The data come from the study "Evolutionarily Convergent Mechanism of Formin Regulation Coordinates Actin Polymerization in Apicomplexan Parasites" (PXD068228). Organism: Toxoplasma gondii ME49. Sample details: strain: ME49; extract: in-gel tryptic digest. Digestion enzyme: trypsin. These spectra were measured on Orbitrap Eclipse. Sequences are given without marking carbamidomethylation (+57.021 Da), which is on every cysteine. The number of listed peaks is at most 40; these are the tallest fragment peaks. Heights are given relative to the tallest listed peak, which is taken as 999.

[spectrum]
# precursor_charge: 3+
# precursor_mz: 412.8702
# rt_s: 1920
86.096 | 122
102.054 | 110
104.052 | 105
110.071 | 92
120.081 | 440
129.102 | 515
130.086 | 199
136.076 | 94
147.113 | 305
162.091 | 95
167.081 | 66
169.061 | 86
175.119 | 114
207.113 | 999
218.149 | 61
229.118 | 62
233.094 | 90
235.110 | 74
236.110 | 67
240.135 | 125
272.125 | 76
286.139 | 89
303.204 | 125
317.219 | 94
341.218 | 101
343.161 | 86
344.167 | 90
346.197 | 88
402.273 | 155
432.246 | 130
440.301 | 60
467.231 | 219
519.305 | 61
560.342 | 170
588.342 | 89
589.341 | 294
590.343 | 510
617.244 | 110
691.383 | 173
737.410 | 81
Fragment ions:
ion	m/z
y1 +K	147.113
y2 +A	218.149
y3 +V	317.219
y4 +D	432.246
y5 +K	560.342
y6 +M	691.383
y6^2+	346.197
b3 +EGV	286.139
y1-H2O	129.102
y1-NH3	130.086
y8-H2O^2+	467.231
b2-H2O	169.061
a1	102.054
imm M	104.052
Shortlist:
1. EGVEMMKDVAK, 99%
Calculated monoisotopic mass: 1235.5890 Da
Precursor error: -0.2 ppm
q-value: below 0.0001
Protein match: Succinate dehydrogenase [ubiquinone] flavoprotein subunit, mitochondrial (TGME49_215590, A0A125YI83)
Residues: 554-564
Organism: Toxoplasma gondii
Neutral mass: 1235.589 Da